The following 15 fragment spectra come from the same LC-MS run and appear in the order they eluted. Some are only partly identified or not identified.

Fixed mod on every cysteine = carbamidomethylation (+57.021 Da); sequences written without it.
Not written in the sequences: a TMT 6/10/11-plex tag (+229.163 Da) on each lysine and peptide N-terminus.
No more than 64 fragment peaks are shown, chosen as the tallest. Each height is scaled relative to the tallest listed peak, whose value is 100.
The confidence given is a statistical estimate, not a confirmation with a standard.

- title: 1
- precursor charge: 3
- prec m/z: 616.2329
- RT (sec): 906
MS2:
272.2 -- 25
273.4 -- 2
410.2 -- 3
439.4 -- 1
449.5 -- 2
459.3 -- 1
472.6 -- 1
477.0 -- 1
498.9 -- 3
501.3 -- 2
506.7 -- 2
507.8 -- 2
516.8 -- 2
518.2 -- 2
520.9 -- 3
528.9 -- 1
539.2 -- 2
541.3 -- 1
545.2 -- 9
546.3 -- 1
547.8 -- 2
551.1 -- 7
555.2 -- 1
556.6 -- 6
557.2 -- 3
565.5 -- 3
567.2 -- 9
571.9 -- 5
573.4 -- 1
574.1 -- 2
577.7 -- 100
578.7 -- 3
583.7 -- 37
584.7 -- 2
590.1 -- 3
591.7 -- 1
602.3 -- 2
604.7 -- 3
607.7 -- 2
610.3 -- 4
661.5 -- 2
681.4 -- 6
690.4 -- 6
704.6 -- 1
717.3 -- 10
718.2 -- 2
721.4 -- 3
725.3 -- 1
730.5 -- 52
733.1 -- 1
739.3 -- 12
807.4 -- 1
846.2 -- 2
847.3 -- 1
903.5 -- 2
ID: NEEDEGHS(+79.97)NSS(+79.97)PR - 80%; alternatively NEEDEGHSNS(+79.97)S(+79.97)PR - 15%
The fragments leave the site open.
Taxon: Mus musculus
Matched peaks (first sequence): 272.2 y2; 516.8 y9-H3PO4 2+; 520.9 b7 2+; 583.7 p-H3PO4 3+; 717.3 b4; 718.2 b4 isotope; 739.3 b11-H3PO4 2+

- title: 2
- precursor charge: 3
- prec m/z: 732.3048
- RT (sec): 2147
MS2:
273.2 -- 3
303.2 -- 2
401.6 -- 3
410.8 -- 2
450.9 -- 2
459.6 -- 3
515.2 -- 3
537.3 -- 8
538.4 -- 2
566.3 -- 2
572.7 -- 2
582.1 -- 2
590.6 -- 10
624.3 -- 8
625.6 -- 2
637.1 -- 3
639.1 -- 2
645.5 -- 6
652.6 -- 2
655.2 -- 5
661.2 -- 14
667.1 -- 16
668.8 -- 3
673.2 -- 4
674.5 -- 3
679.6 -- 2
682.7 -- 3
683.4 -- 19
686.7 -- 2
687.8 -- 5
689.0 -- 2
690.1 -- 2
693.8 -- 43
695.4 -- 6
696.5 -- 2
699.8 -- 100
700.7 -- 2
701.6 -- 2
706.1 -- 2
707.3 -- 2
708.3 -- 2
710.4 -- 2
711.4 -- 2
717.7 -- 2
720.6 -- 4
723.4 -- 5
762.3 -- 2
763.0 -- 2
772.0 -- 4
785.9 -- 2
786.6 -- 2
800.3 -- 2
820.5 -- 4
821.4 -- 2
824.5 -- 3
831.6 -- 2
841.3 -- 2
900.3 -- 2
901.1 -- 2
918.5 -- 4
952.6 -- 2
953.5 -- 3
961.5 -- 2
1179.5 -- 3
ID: VSEHS(+79.97)S(+79.97)PEEEASPHQR - 65%; alternatively VS(+79.97)EHSS(+79.97)PEEEASPHQR - 25%; alternatively VS(+79.97)EHS(+79.97)SPEEEASPHQR - 10%
The fragments leave the site open.
Taxon: Mus musculus
Matched peaks (first sequence): 303.2 y2; 537.3 y4; 538.4 y4 isotope; 572.7 b8-H3PO4 2+; 590.6 y10 2+; 624.3 y5; 695.4 y6; 696.5 y6 isotope; 699.8 p-H3PO4 3+; 824.5 y7; 918.5 b6-H3PO4; 953.5 y8

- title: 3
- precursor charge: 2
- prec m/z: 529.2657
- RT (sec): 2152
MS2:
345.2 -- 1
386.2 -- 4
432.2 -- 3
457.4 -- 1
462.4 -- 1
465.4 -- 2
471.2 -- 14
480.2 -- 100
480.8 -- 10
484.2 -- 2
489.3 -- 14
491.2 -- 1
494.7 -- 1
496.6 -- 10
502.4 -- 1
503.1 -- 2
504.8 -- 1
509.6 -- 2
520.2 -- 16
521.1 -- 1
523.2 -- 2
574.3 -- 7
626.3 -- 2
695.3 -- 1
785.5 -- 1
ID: SS(+79.97)AASLGR - 60%; alternatively S(+79.97)SAASLGR - 40%
The fragments leave the site open.
Taxon: Mus musculus
Matched peaks (first sequence): 386.2 b2-H3PO4; 432.2 y4; 480.2 p-H3PO4 2+; 520.2 p-H2O 2+; 574.3 y6; 626.3 b4

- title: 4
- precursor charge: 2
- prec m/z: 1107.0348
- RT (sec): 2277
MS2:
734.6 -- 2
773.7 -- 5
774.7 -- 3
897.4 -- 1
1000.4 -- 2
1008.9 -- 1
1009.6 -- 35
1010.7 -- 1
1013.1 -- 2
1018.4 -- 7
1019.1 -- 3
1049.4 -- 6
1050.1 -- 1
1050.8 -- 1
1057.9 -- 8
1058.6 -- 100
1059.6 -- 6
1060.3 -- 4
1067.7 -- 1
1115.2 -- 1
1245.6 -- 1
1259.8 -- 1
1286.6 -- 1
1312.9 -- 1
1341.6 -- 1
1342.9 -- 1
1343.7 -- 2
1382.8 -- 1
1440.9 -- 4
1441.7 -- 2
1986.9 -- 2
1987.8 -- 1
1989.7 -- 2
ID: KADS(+79.97)RSES(+79.97)PTCK - 55%; alternatively KADSRS(+79.97)ES(+79.97)PTCK - 20%; alternatively KADS(+79.97)RS(+79.97)ESPTCK - 5%
The fragments leave the site open.
Taxon: Mus musculus
Matched peaks (first sequence): 734.6 y4; 773.7 b3; 774.7 b3 isotope; 1057.9 p-H3PO4 2+; 1312.9 b7; 1342.9 y9-H3PO4; 1440.9 y9; 1441.7 y9 isotope

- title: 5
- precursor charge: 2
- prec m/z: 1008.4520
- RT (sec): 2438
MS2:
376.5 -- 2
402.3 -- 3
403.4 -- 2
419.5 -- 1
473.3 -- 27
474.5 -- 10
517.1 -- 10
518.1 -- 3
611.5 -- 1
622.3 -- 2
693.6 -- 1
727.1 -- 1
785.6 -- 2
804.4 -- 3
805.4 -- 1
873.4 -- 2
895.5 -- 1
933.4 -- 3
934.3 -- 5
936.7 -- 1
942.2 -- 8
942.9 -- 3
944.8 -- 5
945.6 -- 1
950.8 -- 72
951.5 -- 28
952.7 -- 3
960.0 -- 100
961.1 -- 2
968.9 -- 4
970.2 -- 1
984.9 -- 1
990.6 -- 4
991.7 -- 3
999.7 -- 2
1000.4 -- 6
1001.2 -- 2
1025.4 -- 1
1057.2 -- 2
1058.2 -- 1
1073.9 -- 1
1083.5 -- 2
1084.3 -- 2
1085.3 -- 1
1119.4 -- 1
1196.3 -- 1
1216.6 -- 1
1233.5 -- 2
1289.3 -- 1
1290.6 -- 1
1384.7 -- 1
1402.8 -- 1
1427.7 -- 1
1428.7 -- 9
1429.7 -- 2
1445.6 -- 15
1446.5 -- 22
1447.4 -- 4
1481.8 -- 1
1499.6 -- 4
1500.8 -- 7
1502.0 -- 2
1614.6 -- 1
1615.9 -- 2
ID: GDDASEEGQNGSS(+79.97)PK - 85%; alternatively GDDASEEGQNGS(+79.97)SPK - 10%
The fragments leave the site open.
Modifications: phosphorylation on S13
Formula: C72[13C]8H129N20[15N]2O36P
Intensity explained: 20%
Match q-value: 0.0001
Taxon: Mus musculus
Matched peaks (first sequence): 402.3 b2; 473.3 y2; 517.1 b3; 518.1 b3 isotope; 804.4 b6; 805.4 b6 isotope; 933.4 b7; 990.6 b8; 1428.7 y11; 1429.7 y11 isotope; 1445.6 b13-H3PO4; 1499.6 y12

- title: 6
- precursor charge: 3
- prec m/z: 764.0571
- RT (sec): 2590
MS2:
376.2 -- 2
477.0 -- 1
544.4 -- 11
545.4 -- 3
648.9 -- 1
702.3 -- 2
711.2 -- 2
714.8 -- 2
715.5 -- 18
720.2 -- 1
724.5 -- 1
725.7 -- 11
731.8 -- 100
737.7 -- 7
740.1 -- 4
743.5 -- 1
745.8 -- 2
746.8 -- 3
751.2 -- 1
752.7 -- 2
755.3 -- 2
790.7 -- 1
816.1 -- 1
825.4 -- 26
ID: ENSAAPSPGRPQSAS(+79.97)PAK - 80%; alternatively ENS(+79.97)AAPSPGRPQSASPAK - 5%
The fragments leave the site open.
Taxon: Mus musculus
Matched peaks (first sequence): 544.4 y3; 545.4 y3 isotope; 731.8 p-H3PO4 3+; 755.3 b13 2+; 825.4 b15-H3PO4 2+

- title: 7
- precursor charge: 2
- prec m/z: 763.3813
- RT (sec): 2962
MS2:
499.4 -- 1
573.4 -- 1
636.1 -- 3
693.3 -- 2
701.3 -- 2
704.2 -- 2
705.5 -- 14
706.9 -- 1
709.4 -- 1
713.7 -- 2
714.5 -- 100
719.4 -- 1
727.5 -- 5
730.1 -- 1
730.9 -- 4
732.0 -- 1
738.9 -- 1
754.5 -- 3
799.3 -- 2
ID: SIS(+79.97)SDGRPLER - 30%; alternatively S(+79.97)ISSDGRPLER - 20%; alternatively SISS(+79.97)DGRPLER - 10%
The fragments leave the site open.
Matched peaks (first sequence): 499.4 b3-H3PO4; 701.3 b5-H3PO4; 714.5 p-H3PO4 2+; 727.5 y6; 754.5 p-H2O 2+

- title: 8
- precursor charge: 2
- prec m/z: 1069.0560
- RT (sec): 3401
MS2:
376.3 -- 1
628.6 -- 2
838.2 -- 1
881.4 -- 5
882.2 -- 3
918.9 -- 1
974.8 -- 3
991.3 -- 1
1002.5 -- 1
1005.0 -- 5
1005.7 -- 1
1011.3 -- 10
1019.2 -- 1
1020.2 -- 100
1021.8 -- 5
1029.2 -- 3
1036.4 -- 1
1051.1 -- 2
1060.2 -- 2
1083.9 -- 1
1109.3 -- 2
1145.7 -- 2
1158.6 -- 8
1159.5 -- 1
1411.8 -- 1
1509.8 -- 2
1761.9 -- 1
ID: AGGGRPSS(+79.97)PSPSVVSEK - 65%; alternatively AGGGRPS(+79.97)SPSPSVVSEK - 15%
The fragments leave the site open.
Taxon: Mus musculus
Matched peaks (first sequence): 376.3 y1; 974.8 y7; 1020.2 p-H3PO4 2+; 1060.2 p-H2O 2+; 1145.7 b10-H2O; 1158.6 y9; 1159.5 y9 isotope; 1411.8 y12-H3PO4; 1509.8 y12

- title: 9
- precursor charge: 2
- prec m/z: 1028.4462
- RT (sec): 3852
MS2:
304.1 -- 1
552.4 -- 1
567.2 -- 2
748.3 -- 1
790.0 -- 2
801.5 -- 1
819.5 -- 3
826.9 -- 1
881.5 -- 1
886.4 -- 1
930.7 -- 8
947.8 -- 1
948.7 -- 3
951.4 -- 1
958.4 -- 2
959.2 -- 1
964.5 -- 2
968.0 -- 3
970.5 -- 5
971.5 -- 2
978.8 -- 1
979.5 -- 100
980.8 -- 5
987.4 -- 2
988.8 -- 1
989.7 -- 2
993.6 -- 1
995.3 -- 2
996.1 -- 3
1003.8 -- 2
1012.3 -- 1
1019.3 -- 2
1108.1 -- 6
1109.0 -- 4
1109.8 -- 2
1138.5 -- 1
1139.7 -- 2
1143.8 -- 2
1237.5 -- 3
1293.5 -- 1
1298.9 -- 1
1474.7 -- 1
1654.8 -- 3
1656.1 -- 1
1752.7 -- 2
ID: YYGVS(+79.97)SRDAAEEDER - 30%; alternatively YYGVSS(+79.97)RDAAEEDER - 25%
The fragments leave the site open.
Matched peaks (first sequence): 748.3 y6; 979.5 p-H3PO4 2+; 1019.3 p-H2O 2+; 1139.7 b8-H3PO4; 1237.5 b8; 1654.8 b13-H3PO4; 1752.7 b13

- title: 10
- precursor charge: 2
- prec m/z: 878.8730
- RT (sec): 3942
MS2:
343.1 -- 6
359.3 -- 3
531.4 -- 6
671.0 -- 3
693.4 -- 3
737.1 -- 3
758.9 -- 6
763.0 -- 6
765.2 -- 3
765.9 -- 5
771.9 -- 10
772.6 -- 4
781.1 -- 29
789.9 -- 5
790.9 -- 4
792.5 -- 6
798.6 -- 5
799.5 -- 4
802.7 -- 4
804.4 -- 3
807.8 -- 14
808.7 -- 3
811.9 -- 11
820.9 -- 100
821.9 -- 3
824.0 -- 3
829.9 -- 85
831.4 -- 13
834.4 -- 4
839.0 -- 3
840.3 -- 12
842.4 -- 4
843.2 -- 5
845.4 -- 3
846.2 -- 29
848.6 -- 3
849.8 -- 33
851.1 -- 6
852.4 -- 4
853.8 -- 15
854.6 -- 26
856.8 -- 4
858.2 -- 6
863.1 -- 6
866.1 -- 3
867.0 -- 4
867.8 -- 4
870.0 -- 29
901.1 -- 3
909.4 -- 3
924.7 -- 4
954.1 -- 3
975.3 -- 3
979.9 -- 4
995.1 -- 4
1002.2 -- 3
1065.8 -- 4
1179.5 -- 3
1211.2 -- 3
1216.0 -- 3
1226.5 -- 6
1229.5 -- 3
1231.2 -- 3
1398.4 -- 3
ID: ETAPTS(+79.97)TYSS(+79.97)PAR - 15%; alternatively ETAPTSTY(+79.97)SS(+79.97)PAR - 10%; alternatively ETAPTSTYS(+79.97)S(+79.97)PAR - 10%; alternatively ETAPTST(+79.97)YSS(+79.97)PAR - 10%
The fragments leave the site open.
Matched peaks (first sequence): 343.1 y3; 359.3 b1; 531.4 b3; 798.6 b6-H3PO4; 829.9 p-H3PO4 2+; 870.0 p-H2O 2+; 1226.5 y10; 1229.5 b9-H2O

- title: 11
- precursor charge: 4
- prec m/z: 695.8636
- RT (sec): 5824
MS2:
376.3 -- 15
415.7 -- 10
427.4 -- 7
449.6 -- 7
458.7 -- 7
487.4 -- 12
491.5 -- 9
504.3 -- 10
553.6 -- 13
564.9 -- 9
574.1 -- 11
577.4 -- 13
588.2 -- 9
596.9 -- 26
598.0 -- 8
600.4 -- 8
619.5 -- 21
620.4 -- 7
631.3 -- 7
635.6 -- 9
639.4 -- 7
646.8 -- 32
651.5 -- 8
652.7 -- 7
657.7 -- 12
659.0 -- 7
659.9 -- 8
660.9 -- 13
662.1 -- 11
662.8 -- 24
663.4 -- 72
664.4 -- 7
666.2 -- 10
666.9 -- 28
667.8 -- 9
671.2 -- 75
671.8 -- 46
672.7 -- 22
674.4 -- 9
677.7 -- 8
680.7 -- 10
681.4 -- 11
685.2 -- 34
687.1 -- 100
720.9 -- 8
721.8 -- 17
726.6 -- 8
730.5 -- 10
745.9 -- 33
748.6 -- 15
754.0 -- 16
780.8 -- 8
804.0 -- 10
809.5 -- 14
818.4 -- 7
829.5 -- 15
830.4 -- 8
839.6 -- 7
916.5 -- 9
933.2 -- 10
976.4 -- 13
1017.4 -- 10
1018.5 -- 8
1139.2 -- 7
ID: TGVIQTSTEQS(+79.97)FSKEDQK - 55%; alternatively TGVIQTSTEQSFS(+79.97)KEDQK - 25%; alternatively TGVIQTST(+79.97)EQSFSKEDQK - 15%
The fragments leave the site open.
Taxon: Mus musculus
Matched peaks (first sequence): 376.3 y1; 487.4 b3; 504.3 y2; 553.6 y5 2+; 564.9 b9-H2O 2+; 574.1 b9 2+; 596.9 y6 2+; 600.4 b4; 619.5 y3; 620.4 y3 isotope; 651.5 y12 3+; 671.8 p-H3PO4 4+; 685.2 y13 3+; 730.5 y4-H2O; 745.9 b12-H3PO4 2+; 748.6 y4; 754.0 y8 2+; 829.5 b6; 830.4 b6 isotope; 916.5 b7; 933.2 y11 2+; 1017.4 b14 2+

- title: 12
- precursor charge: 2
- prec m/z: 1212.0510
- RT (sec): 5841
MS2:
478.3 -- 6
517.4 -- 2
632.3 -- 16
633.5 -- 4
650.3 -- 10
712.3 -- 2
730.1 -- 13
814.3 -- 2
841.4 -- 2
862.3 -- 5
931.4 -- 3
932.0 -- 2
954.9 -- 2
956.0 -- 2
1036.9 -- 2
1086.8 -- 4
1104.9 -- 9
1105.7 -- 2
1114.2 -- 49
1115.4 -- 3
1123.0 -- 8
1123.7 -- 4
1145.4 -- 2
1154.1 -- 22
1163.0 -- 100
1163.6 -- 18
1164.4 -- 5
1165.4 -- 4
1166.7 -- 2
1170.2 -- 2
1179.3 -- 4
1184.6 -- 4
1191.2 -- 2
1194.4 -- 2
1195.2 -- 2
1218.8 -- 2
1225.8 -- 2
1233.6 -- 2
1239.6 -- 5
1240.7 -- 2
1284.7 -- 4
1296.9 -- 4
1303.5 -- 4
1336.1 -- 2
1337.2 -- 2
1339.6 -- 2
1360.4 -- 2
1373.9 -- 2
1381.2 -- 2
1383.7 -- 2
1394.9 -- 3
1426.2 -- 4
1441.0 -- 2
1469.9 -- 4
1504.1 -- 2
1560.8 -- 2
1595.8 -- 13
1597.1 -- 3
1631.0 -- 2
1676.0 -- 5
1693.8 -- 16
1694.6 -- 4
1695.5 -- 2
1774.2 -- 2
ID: S(+79.97)MSDPKPLS(+79.97)PTADESSR - 70%; alternatively SMS(+79.97)DPKPLS(+79.97)PTADESSR - 20%; alternatively S(+79.97)MSDPKPLSPT(+79.97)ADESSR - 5%
The fragments leave the site open.
Taxon: Mus musculus
Matched peaks (first sequence): 478.3 y4; 517.4 b3-H3PO4; 632.3 b4-H3PO4; 712.3 b4-H2O; 730.1 b4; 862.3 y8; 931.4 y9-H3PO4; 1086.8 b6-H3PO4; 1163.0 p-H3PO4 2+; 1184.6 b6; 1239.6 y11; 1240.7 y11 isotope; 1296.9 b8-H3PO4; 1394.9 b8; 1560.8 b10-H3PO4; 1595.8 y13-H3PO4; 1676.0 y13-H2O; 1693.8 y13

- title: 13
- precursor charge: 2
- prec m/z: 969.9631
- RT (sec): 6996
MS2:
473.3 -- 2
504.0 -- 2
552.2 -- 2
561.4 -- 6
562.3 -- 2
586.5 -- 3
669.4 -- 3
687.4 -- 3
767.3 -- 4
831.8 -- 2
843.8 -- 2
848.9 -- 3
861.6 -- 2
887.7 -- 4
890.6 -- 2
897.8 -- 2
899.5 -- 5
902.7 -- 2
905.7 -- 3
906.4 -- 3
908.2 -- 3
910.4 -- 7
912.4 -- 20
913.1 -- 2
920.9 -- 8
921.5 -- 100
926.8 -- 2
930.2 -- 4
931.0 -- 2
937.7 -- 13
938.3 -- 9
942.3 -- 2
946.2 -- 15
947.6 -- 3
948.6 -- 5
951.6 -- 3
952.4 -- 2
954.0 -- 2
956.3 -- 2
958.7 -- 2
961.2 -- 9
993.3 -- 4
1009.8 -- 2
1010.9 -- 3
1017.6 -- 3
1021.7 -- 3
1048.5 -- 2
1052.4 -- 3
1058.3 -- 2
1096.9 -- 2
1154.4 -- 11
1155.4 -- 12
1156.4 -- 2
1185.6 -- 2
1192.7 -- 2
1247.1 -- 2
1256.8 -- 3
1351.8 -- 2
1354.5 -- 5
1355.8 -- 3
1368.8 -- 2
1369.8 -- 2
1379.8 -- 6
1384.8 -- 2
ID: SSS(+79.97)LTPGLGGPDSMAPR - 35%; alternatively S(+79.97)SSLTPGLGGPDSMAPR - 25%; alternatively SS(+79.97)SLTPGLGGPDSMAPR - 20%
The fragments leave the site open.
Taxon: Mus musculus
Matched peaks (first sequence): 473.3 b3-H3PO4; 561.4 y5; 562.3 y5 isotope; 586.5 b4-H3PO4; 687.4 b5-H3PO4; 767.3 b5-H2O; 920.9 p-H3PO4 2+; 961.2 p-H2O 2+; 1154.4 y12; 1368.8 y14

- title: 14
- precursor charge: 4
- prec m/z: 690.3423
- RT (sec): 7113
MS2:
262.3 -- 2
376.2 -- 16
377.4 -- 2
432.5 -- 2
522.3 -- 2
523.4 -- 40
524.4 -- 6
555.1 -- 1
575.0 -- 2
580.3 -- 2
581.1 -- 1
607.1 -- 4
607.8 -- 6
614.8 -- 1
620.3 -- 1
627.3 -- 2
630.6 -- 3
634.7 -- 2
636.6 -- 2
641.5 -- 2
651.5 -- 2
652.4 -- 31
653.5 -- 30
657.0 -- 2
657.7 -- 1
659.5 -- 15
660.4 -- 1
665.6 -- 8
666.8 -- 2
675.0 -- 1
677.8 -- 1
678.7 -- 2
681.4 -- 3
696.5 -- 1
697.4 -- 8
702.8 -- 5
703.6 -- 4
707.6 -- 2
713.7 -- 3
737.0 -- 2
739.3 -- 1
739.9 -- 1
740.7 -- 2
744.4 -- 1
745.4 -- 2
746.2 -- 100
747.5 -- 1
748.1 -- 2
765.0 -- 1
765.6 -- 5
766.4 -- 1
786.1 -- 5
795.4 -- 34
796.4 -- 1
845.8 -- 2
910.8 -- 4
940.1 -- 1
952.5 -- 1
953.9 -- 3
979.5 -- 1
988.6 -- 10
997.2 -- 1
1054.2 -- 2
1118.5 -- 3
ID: ELSHS(+79.97)PPRENSFESSLEFK - 40%; alternatively ELSHSPPRENS(+79.97)FESSLEFK - 40%; alternatively ELSHSPPRENSFES(+79.97)SLEFK - 10%
The fragments leave the site open.
Taxon: Mus musculus
Matched peaks (first sequence): 262.3 y2 2+; 376.2 y1; 523.4 y2; 524.4 y2 isotope; 652.4 y3; 659.5 b15-H2O 3+; 746.2 b17 3+; 795.4 b18 3+; 953.9 b14 2+; 988.6 b15-H2O 2+; 1054.2 b16 2+; 1118.5 b17 2+

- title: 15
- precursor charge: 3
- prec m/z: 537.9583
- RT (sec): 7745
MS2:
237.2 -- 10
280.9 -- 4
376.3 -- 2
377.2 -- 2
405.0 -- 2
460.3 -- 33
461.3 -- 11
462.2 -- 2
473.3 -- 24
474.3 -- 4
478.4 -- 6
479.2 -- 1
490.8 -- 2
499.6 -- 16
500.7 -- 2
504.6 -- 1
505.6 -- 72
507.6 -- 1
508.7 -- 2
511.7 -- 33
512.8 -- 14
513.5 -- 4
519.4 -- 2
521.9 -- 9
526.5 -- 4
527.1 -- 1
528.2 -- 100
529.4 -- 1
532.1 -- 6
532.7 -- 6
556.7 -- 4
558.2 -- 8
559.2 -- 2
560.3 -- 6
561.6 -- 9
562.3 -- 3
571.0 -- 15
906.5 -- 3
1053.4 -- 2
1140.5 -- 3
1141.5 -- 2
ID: FT(+79.97)PPAFIRPTR - 98%
Modifications: phosphorylation on T2
Formula: C70[13C]4H116N18[15N]O19P
Intensity explained: 53%
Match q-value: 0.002
Taxon: Mus musculus
Matched peaks: 460.3 b2-H3PO4; 461.3 b2-H3PO4 isotope; 505.6 p-H3PO4 3+; 528.2 y9 2+; 532.1 p-H2O 3+; 558.2 b2; 559.2 b2 isotope

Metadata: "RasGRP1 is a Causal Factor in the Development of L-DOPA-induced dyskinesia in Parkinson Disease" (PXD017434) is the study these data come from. Sampled organism(s): Mus musculus. The study asks how striatal RasGRP1 contributes to L-DOPA-induced dyskinesia in a 6-hydroxydopamine lesioned mouse model of Parkinson disease. Striatum from wild type and RasGRP1 knockout mice treated with L-DOPA was analysed by TMT-labelled phosphoproteomics, with both genotypes multiplexed in each plex. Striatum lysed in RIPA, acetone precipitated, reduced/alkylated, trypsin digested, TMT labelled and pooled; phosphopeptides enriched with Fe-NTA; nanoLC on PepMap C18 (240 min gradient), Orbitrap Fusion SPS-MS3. Conditions of this sample: material: striatum; treatment: L-DOPA; extract: phosphopeptide enrichment (Fe-NTA). The peptides result from digestion with trypsin. The instrument in this experiment was Orbitrap Fusion; ions were fragmented by CID. Low-resolution MS/MS; allow 0.5 m/z on fragment masses.